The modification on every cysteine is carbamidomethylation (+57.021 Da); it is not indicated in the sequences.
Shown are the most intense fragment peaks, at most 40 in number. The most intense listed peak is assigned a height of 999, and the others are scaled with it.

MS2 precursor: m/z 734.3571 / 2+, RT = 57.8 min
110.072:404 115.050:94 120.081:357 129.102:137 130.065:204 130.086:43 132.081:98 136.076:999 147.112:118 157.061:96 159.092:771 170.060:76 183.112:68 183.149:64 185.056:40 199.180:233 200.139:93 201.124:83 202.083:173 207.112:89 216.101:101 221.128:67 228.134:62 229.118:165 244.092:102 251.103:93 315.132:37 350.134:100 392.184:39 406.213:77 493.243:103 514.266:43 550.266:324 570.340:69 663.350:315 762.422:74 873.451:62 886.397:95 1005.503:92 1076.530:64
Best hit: LDYADQVLGSCVK
Estimated confidence: very likely
PTMs: only the fixed ones
Monoisotopic mass: 1466.7075 Da
Error: -5.4 ppm
Bond coverage: 9 of 12
Observed mass: 1466.700 Da
Order taken from the database: L1-D2, D5-Q6, C11-V12
Fragment ions: y1-H2O (129.102), y1-NH3 (130.086), imm Y (136.076), y1 (147.112), internal QV-CO (200.139), a2 (201.124), internal QV (228.134), b2 (229.118), internal DQ (244.092), internal ADQ (315.132), internal DYA (350.134), b3 (392.184), y3 (406.213), y4 (493.243), y5 (550.266), y6 (663.350), y7 (762.422), y8-NH3 (873.451), y9 (1005.503), y10 (1076.530)

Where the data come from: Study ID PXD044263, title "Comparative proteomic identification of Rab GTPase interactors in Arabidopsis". The sample under study is from Arabidopsis thaliana. Proteolysis was carried out with trypsin. Acquisition instrument: Q Exactive.